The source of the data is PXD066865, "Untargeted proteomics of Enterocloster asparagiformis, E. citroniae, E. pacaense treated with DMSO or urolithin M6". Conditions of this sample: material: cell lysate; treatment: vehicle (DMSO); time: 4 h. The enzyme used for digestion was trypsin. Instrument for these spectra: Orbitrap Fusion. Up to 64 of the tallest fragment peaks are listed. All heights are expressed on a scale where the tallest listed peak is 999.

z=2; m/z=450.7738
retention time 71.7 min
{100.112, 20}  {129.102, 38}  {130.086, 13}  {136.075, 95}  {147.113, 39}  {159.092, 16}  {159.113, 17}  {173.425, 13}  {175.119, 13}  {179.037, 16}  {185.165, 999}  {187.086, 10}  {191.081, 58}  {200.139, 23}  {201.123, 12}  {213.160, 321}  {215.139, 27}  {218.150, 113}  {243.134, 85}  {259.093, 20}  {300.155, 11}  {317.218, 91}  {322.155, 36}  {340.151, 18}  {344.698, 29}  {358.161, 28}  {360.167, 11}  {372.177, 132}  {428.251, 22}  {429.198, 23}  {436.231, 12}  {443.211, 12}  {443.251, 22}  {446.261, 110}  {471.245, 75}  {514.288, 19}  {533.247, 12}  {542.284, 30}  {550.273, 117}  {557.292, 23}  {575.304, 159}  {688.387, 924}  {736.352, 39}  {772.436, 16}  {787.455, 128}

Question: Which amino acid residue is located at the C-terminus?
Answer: Residue: lysine (K).

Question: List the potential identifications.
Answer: LVLEEVAK [firm]

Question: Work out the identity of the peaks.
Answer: [(147.113, "y1"), (218.150, "y2"), (317.218, "y3"), (446.261, "y4"), (575.304, "y5"), (688.387, "y6"), (344.698, "y6++"), (787.455, "y7"), (213.160, "b2"), (129.102, "y1-H2O"), (130.086, "y1-NH3"), (200.139, "y2-H2O"), (201.123, "y2-NH3"), (428.251, "y4-H2O"), (557.292, "y5-H2O"), (185.165, "a2"), (215.139, "internal-LE-CO"), (243.134, "internal-LE"), (259.093, "internal-EE"), (300.155, "internal-EVA"), (340.151, "internal-EEV-H2O"), (358.161, "internal-EEV"), (372.177, "internal-LEE"), (429.198, "internal-EEVA"), (471.245, "internal-VLEE")]

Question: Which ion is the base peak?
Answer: The m/z 185.165 peak is a2, meaning the first 2 residues (LV), charge 1+, minus CO.

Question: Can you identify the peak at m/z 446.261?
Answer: Ion: y4. m/z: 446.261. Corresponds to the last 4 residues (EVAK), charge 1+.

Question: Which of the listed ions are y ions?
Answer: y1, y2, y3, y4, y5, y6 and y7.